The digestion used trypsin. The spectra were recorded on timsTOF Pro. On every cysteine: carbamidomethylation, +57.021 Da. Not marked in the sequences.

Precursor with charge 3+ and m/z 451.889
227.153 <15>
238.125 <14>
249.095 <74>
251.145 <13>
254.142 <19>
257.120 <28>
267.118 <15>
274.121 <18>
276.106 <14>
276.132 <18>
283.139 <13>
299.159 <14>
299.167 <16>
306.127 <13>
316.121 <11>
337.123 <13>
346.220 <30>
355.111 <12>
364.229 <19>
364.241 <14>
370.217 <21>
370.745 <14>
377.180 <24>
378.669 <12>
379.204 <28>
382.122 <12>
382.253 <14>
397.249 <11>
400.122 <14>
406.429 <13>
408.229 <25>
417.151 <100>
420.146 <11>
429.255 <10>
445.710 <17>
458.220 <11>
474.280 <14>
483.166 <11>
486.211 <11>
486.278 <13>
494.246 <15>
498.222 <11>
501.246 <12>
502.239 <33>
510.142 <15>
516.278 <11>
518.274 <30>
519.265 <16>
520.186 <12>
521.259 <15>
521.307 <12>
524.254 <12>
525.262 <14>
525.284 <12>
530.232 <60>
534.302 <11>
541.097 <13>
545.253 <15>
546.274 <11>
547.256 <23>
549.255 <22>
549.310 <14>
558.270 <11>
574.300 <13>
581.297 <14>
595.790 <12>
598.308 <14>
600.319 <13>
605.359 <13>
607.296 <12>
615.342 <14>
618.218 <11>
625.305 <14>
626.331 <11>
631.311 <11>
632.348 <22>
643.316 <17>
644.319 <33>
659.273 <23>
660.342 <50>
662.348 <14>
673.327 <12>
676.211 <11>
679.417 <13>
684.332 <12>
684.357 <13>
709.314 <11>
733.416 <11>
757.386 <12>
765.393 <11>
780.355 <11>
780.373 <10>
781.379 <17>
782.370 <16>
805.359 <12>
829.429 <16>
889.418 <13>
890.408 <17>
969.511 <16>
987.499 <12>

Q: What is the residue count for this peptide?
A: 11 amino acid residues.

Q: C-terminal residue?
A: The residue is histidine (H).

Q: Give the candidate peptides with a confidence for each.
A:
1. FQGLQHLLCTH: almost certain, 99%

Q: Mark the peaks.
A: 417.15 -> y3 | 530.23 -> y4 | 257.12 -> y2 | 276.13 -> b2 | 445.71 -> y7-H2O 2+ | 643.32 -> y5 | 890.41 -> y7-H2O | 625.31 -> y5-H2O | 574.30 -> b5 | 316.12 -> b3-NH3 | 780.37 -> y6

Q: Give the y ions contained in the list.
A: y2, y3, y4, y5 and y6.

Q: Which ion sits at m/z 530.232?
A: m/z 530.232 is due to y4, that is, the last 4 residues (LCTH), charge 1+.